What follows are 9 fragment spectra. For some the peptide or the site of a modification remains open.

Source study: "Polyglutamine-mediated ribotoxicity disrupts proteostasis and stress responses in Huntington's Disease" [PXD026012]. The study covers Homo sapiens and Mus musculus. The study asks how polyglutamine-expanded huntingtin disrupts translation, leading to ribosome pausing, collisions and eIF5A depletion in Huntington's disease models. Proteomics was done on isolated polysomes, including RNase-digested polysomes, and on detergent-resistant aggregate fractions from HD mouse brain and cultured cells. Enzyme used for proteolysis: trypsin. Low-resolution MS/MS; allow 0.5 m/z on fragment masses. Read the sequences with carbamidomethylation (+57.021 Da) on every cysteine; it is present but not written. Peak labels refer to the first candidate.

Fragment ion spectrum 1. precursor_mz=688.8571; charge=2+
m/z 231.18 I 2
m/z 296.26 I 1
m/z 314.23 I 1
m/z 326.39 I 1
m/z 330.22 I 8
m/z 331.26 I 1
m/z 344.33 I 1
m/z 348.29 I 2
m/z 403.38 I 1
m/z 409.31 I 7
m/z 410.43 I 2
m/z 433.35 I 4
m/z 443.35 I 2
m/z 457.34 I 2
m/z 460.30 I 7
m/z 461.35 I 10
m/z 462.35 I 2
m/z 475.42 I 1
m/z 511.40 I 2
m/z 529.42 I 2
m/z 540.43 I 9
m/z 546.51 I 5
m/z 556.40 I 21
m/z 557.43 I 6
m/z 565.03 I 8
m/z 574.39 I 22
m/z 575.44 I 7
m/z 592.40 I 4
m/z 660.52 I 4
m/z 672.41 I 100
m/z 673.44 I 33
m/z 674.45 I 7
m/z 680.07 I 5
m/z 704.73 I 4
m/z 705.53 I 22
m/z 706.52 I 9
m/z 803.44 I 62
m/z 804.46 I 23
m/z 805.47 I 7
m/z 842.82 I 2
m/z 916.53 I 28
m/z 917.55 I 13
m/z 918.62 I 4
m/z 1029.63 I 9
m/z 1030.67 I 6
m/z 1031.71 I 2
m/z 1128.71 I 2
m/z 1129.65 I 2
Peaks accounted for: [(672.41, "y6+"), (565.03, "y11++"), (592.40, "b6+"), (705.53, "b7+ +L"), (556.40, "y5-NH3+"), (231.18, "b2-H2O+"), (460.30, "b4-H2O+"), (461.35, "b4-NH3+"), (574.39, "b6-H2O+"), (680.07, "precursor-H2O++"), (462.35, "b4-NH3+ iso1"), (557.43, "y5-NH3+ iso1"), (673.44, "y6+ iso1"), (706.52, "b7+ iso1")]
Best match: M[Oxidation]TTQGGLVANRGR
Chance of being right: 90%
Calculated mass: 1375.6990 Da
Cleavages seen: 3 of 12
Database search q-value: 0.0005
Stretches of unproven order: M1-T2, T3-G6, V8-R13

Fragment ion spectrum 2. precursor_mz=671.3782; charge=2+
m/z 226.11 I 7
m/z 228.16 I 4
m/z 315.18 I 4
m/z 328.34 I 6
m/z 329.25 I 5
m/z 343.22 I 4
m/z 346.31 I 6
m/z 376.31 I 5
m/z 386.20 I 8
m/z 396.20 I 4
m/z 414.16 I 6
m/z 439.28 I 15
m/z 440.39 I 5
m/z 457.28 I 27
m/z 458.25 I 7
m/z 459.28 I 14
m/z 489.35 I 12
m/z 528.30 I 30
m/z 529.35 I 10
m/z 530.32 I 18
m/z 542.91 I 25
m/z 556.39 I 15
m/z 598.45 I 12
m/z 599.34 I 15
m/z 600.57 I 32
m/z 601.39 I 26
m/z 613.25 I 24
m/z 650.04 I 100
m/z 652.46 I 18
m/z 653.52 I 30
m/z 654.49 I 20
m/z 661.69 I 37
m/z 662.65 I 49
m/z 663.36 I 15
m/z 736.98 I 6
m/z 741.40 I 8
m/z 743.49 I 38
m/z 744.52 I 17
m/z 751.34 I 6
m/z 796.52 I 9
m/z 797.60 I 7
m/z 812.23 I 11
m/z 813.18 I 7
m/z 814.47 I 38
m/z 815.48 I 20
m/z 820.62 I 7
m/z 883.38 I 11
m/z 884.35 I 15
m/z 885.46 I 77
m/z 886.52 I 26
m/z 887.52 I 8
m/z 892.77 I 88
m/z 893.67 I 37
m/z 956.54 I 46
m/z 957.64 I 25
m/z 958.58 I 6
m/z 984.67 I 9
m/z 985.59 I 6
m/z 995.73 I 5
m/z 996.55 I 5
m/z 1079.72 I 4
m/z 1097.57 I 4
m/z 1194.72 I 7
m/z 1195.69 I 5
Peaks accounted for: [(315.18, "y3+ +PAK"), (386.20, "y4+ +A"), (528.30, "y6+ +AA"), (814.47, "b8+"), (956.54, "b10+ +AA"), (598.45, "b13++ +APA"), (796.52, "b8-H2O+"), (530.32, "a6+"), (439.28, "b5-H2O+ or y5-H2O+"), (457.28, "y5+ or b5+"), (885.46, "y9+ or b9+"), (662.65, "precursor-H2O++"), (663.36, "precursor-NH3++"), (529.35, "y6+ iso1"), (815.48, "b8+ iso1"), (957.64, "b10+ iso1")]
Best match: AQGLSTQKAAAPAK
Chance of being right: 98%
Calculated mass: 1340.7412 Da
Cleavages seen: 4 of 13
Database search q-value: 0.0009
Stretches of unproven order: A1-K8, P12-A13

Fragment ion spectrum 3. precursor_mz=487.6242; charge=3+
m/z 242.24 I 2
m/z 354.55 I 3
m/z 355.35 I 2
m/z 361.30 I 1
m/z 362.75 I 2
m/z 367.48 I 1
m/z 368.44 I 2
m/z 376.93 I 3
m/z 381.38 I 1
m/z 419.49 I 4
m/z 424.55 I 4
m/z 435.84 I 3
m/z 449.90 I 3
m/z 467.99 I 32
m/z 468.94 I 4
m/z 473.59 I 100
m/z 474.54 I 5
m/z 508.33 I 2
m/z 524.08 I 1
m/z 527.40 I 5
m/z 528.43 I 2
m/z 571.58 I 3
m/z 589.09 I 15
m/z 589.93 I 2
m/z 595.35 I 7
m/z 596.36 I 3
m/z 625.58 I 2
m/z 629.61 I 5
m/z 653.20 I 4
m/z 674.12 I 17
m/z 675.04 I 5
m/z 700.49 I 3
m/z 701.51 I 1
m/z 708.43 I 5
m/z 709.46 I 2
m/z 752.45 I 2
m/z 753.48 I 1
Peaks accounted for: [(419.49, "y7++"), (467.99, "y8++ +P"), (527.40, "b6+"), (752.45, "b8+ +PQ"), (376.93, "b8++"), (508.33, "y4-NH3+"), (528.43, "b6+ iso1"), (753.48, "b8+ iso1")]
Best match: AGLGLDPQALKHLK
Chance of being right: 90%
Calculated mass: 1459.8511 Da
Cleavages seen: 3 of 13
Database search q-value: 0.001
Stretches of unproven order: A1-D6, A9-K14

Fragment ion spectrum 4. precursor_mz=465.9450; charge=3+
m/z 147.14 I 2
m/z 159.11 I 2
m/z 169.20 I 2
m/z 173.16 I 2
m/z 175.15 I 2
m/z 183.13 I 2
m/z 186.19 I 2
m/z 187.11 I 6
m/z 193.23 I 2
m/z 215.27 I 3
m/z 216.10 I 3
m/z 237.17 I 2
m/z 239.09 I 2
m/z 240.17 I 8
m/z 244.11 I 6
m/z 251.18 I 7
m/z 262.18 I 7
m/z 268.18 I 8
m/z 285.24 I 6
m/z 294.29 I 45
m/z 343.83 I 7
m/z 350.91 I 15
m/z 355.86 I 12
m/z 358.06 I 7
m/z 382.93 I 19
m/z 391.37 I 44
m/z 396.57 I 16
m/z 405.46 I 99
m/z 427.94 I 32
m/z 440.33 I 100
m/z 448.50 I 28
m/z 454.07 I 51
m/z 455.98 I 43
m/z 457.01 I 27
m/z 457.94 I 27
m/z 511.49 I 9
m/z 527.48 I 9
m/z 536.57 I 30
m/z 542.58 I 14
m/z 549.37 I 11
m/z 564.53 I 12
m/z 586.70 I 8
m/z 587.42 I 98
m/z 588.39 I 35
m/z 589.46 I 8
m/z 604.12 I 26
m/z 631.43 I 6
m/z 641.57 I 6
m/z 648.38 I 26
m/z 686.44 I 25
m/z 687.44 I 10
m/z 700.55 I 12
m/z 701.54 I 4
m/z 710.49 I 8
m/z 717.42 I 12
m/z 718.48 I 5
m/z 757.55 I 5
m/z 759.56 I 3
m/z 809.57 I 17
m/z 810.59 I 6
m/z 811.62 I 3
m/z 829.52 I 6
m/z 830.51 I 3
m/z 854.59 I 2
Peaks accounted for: [(147.14, "y1+ +K"), (587.42, "y5+"), (294.29, "y5++"), (240.17, "b2+ +[Gln->pyro-Glu]-QK"), (440.33, "b4+ +LS"), (809.57, "b7+ +KLQ"), (405.46, "b7++"), (455.98, "b8++ +T"), (396.57, "b7-H2O++"), (588.39, "y5+ iso1"), (810.59, "b7+ iso1")]
Best match: [Gln->pyro-Glu]-QKLSKLQTIEPK
Chance of being right: 85%
Alternative assignments: anything else (15%)
Calculated mass: 1394.8133 Da
Cleavages seen: 5 of 11
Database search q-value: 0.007
Stretches of unproven order: Q1-K2, L3-S4, K5-Q7, I9-P11

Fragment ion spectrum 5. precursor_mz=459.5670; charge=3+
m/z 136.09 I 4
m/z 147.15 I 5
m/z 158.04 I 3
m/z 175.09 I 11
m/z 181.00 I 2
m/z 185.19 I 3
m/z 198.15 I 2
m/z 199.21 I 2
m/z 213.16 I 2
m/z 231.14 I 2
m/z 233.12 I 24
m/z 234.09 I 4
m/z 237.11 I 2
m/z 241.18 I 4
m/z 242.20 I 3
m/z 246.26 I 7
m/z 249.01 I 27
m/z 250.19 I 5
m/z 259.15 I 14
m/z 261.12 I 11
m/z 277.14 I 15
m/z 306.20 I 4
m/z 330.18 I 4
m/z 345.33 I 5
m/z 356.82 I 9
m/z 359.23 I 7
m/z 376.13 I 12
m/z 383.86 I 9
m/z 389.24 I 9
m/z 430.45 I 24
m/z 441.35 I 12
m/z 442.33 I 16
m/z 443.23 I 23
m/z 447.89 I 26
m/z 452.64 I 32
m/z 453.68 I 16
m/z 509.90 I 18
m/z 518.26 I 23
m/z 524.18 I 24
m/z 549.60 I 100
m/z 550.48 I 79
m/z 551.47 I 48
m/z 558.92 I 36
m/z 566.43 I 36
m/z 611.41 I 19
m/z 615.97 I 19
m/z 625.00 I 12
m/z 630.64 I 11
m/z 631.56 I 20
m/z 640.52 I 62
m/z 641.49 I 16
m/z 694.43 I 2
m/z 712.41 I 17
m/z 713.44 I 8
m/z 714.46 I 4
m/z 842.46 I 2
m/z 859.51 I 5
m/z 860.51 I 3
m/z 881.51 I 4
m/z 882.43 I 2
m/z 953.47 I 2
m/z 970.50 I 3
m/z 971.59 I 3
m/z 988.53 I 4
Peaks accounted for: [(147.15, "y1+ +K"), (988.53, "y8+"), (558.92, "y9++ +K"), (261.12, "b2+ +ME"), (389.24, "b3+ +K"), (615.97, "b10++"), (970.50, "y8-H2O+"), (233.12, "a2+"), (430.45, "y7++ or b7++"), (518.26, "y4+ or b4+")]
Best match: MEKEILDHFSK
Chance of being right: 99%
Calculated mass: 1375.6806 Da
Cleavages seen: 3 of 10
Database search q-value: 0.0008
Stretches of unproven order: M1-E2, E4-S10

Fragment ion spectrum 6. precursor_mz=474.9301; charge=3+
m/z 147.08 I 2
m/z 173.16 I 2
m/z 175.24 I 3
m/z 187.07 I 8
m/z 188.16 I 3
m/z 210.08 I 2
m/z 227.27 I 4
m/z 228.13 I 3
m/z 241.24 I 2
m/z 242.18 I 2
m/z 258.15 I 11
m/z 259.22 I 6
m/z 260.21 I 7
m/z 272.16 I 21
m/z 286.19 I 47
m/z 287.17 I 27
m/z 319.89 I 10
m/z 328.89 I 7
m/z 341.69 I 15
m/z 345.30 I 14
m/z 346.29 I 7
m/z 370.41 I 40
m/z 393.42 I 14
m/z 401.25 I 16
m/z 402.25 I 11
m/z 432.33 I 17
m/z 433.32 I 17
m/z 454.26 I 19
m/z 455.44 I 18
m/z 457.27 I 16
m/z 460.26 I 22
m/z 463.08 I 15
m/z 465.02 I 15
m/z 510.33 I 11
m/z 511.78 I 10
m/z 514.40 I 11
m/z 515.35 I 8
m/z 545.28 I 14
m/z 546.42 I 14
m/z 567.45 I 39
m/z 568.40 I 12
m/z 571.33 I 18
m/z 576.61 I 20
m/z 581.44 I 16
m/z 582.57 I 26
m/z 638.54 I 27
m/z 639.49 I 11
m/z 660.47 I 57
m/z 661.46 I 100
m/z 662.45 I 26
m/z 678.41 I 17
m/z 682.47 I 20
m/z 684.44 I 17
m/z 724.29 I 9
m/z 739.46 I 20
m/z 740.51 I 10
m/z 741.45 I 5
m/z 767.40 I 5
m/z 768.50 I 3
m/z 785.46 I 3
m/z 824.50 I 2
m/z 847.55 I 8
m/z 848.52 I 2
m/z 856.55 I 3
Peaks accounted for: [(147.08, "y1+ +K"), (260.21, "y2+ +L"), (510.33, "y4+ +YS"), (767.40, "y6+ +EQ"), (272.16, "b4++"), (328.89, "b5++ +L"), (785.46, "b6+ +E"), (393.42, "b6++"), (457.27, "b7++ +Q"), (582.57, "b9++ +YS"), (319.89, "y5++ or b5-H2O++"), (768.50, "y6+ iso1")]
Best match: CRLLLEQYSLK
Chance of being right: 99%
Calculated mass: 1421.7701 Da
Cleavages seen: 6 of 10
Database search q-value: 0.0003
Stretches of unproven order: C1-L4, Y8-S9

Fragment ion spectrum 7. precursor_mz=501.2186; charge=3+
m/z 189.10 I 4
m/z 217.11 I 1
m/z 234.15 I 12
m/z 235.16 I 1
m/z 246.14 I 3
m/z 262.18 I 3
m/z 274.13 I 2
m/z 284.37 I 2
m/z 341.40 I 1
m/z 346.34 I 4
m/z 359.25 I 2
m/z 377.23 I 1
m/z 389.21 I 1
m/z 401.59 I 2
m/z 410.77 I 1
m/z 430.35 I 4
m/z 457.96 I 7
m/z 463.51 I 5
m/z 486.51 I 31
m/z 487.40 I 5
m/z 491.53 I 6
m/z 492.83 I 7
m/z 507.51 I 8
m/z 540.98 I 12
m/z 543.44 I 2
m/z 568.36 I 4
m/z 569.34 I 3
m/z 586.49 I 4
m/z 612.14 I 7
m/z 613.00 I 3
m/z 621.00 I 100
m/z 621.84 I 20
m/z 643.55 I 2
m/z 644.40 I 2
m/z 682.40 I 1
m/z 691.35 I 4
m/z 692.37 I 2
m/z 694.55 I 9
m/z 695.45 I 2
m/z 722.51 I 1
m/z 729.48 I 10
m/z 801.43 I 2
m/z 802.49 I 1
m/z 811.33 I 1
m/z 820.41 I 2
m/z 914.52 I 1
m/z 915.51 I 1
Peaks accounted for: [(262.18, "y2+ +SR"), (691.35, "y6+"), (346.34, "y6++"), (820.41, "y7+ +E"), (694.55, "y12++"), (811.33, "b7+"), (621.00, "b11++"), (430.35, "y4-H2O+"), (692.37, "y6+ iso1")]
Best match: NEPEDPEDKEGSR
Chance of being right: 80%
Alternative assignments: anything else (20%)

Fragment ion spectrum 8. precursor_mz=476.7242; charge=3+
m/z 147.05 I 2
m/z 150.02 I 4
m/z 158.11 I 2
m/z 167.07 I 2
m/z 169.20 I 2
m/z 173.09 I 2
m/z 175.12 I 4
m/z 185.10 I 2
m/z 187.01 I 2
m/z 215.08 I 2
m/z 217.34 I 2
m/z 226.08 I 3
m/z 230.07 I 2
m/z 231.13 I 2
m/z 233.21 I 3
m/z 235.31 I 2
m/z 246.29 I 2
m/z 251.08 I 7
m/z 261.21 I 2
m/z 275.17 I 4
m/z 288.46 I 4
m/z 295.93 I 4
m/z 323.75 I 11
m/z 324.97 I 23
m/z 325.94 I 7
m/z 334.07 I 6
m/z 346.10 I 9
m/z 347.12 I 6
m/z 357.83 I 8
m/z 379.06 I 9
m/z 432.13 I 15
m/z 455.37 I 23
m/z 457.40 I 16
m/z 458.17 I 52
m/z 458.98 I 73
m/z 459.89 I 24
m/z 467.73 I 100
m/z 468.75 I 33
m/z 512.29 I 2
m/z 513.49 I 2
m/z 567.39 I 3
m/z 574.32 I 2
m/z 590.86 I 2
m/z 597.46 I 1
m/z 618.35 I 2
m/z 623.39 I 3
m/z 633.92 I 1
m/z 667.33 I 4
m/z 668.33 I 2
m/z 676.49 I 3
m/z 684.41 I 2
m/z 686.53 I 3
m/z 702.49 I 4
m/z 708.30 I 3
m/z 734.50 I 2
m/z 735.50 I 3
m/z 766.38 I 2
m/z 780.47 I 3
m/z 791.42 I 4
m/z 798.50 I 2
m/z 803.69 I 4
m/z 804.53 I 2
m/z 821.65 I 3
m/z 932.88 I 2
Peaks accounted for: nothing assigned
Best match: unknown

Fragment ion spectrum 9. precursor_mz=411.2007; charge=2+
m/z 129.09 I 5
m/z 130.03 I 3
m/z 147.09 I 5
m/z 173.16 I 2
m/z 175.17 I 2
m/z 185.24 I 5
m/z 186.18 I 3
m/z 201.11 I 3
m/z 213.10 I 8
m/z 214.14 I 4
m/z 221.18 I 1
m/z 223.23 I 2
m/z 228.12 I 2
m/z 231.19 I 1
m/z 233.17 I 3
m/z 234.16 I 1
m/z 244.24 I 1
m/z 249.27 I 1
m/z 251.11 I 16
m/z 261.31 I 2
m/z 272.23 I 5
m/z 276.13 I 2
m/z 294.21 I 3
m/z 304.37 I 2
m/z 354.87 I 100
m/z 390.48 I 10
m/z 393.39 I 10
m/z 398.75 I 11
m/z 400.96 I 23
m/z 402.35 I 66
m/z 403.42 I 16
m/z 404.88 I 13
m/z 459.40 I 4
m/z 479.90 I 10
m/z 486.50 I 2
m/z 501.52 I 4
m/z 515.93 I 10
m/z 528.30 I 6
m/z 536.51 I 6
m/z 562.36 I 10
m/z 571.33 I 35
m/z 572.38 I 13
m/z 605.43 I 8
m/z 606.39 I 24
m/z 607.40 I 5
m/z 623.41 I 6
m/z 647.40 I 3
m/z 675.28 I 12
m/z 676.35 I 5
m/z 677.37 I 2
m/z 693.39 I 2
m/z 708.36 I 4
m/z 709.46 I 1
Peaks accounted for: nothing assigned
Best match: no peptide assigned